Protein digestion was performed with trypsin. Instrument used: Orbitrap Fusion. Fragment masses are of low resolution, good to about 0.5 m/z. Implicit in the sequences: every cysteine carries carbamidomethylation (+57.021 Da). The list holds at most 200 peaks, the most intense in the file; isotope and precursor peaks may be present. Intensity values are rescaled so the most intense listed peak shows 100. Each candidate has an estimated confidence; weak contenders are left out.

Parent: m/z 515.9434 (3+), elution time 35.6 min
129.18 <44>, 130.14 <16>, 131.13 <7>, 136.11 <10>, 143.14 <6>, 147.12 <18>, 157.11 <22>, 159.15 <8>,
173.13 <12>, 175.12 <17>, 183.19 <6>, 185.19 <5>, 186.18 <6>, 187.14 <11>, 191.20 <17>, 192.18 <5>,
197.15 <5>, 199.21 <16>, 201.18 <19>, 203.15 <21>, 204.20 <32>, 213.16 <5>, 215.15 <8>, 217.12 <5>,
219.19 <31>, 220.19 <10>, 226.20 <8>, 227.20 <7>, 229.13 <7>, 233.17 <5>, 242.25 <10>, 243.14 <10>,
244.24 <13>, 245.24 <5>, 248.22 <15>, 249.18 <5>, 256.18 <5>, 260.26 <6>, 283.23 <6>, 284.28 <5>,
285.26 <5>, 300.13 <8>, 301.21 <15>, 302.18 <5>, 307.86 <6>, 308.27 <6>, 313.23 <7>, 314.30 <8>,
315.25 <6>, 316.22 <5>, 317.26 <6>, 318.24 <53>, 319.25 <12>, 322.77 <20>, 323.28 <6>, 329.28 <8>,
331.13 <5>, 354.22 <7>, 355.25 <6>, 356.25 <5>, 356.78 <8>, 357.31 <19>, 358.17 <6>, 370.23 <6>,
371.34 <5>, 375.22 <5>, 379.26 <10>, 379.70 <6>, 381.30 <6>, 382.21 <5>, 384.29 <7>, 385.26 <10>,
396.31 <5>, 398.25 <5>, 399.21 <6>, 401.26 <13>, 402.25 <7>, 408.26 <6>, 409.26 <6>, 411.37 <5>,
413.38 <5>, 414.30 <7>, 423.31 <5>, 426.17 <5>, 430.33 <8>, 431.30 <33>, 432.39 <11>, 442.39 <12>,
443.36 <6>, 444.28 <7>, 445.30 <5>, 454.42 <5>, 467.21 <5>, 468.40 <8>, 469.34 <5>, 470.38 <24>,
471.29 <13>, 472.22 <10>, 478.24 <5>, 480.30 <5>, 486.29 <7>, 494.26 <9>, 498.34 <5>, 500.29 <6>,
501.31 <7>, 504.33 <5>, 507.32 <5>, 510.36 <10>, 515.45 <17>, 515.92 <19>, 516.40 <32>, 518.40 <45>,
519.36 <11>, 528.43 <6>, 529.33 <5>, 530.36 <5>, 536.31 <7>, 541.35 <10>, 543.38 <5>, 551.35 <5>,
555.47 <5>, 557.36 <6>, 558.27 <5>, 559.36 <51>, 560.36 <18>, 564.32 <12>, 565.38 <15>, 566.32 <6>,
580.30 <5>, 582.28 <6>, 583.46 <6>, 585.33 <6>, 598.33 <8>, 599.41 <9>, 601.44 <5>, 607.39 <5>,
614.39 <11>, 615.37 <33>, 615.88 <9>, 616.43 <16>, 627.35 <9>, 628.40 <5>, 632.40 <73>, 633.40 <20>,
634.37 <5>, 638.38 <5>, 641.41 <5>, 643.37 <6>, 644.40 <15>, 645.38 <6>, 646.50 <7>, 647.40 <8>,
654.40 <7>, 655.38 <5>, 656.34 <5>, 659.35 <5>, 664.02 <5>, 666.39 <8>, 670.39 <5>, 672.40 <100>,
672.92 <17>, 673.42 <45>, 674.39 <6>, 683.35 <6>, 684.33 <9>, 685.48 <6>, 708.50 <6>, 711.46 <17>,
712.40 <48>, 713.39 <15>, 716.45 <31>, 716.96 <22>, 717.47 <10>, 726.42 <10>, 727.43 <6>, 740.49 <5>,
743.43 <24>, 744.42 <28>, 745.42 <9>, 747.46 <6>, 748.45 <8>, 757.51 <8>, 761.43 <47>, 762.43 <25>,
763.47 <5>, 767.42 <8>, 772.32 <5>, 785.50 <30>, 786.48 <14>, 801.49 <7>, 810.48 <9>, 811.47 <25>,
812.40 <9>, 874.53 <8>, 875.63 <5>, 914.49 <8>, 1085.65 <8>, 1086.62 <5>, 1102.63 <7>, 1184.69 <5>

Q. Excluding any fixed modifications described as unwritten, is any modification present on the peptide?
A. No, none to report.

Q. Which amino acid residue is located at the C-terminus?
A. Lysine, symbol K.

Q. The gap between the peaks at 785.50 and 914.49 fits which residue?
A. It works out to 128.99, which fits glutamate (E) (residue mass 129.04).

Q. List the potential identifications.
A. SDIKDILENSLNGK, 99%

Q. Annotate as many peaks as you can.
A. b6 or y12²⁺ (672.40); y6 (632.40); y3 (318.24); b5 (559.36); y7 (761.43); y5 (518.40); y1-H2O (129.18); y4 (431.30); y2 (204.20); b7 (785.50); y7-NH3 (744.42); y7 13C (762.43); b2 (203.15); y6 13C (633.40); y1 (147.12); b5 13C (560.36); a2 (175.12); y3-NH3 (301.21); a6 (644.40); b7 13C (786.48); y5 13C (519.36); y2-NH3 (187.14); y6-H2O (614.39); y4 13C (432.39); b5-H2O (541.35); y7-NH3 13C (745.42); y11²⁺ (615.88); y9²⁺ (494.26); b8 (914.49); y8 (874.53); y10 (1102.63); b4 (444.28); y8 13C (875.63)

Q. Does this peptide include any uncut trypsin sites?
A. The count is 1, after K4.

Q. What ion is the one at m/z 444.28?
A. That's b4 at m/z 444.28, in other words the first 4 residues (SDIK), charge 1+.

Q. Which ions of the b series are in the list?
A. b2, b4, b5, b7 and b8.

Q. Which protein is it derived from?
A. Cyclic dehypoxanthine futalosine synthase (mqnC, A9A237), residues 11 to 24.